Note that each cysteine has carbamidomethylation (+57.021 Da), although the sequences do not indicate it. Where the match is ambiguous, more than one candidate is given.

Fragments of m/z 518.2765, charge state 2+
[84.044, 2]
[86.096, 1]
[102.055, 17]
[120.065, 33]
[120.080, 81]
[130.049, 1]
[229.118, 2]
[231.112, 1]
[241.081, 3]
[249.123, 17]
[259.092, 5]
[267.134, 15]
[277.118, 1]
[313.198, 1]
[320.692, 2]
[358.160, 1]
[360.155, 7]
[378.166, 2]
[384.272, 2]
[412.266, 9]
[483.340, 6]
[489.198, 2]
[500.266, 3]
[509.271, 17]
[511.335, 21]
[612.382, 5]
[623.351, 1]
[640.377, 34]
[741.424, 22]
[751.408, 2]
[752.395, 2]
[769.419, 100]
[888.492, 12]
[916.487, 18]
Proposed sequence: RGVVVEEFT
Conf.: 99%
PTMs: none | Molecular formula: C46H74N12O15 | Monoisotopic mass: 1034.5397 Da | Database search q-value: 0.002 | Measured neutral mass: 1034.538 Da | Peptide ends: one end was not made by the enzyme | Stretches of unproven order: R1-V3
Fragment matches: 120.07 is y1, 267.13 is y2, 313.20 is b3, 412.27 is b4, 511.34 is b5, 640.38 is b6, 320.69 is b6++, 769.42 is b7, 916.49 is b8, 102.06 is y1-H2O, 249.12 is y2-H2O, 378.17 is y3-H2O, 623.35 is b6-NH3, 751.41 is b7-H2O, 752.40 is b7-NH3, 384.27 is a4, 483.34 is a5, 612.38 is a6, 741.42 is a7, 888.49 is a8, 509.27 is p-H2O++, 229.12 is VE internal, 241.08 is EE-H2O internal, 259.09 is EE internal, 277.12 is EF internal, 358.16 is VEE internal, 84.04 is imm E-H2O, 120.08 is imm F

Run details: Source species: Prevotella intermedia ATCC 25611 = DSM 20706. The sample was digested using trypsin. Data acquired on Orbitrap Fusion Lumos.